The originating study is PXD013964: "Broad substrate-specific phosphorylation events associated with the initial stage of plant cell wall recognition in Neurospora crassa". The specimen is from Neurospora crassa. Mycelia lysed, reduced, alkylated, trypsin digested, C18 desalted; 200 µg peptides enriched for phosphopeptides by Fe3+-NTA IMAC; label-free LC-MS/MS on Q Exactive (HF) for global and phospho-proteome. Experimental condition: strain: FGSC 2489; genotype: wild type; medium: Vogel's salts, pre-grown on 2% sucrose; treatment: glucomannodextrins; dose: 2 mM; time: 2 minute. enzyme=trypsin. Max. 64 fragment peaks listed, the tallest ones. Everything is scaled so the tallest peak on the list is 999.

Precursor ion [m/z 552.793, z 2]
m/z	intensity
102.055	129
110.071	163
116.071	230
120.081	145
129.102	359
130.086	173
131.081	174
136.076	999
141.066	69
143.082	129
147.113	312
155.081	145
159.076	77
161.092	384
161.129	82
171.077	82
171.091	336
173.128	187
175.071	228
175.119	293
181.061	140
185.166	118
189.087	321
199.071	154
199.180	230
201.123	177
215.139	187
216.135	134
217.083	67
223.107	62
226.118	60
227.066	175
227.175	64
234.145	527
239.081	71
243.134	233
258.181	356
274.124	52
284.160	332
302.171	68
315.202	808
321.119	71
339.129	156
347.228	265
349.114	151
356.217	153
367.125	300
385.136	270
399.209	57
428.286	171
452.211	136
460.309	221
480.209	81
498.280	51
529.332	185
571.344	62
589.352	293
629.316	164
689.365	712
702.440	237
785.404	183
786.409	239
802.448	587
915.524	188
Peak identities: 147.113: y1 +K, 234.145: y2 +S, 347.228: y3 +L, 460.309: y4 +I, 589.352: y5 +E, 702.440: y6 +L, 129.102: y1-H2O, 130.086: y1-NH3, 216.135: y2-H2O, 571.344: y5-H2O, 227.066: b2-H2O, 385.136: b4-H2O, 102.055: a1, 217.083: a2, 356.217: int LEI
Shortlist: {"EDGTLEILSK": "99%"}
Elemental formula: C47H81N11O19
Share of listed intensity explained: 24%
Bonds covered: 6 of 9
Observed mass: 1103.571 Da
Order taken from the database: E1-T4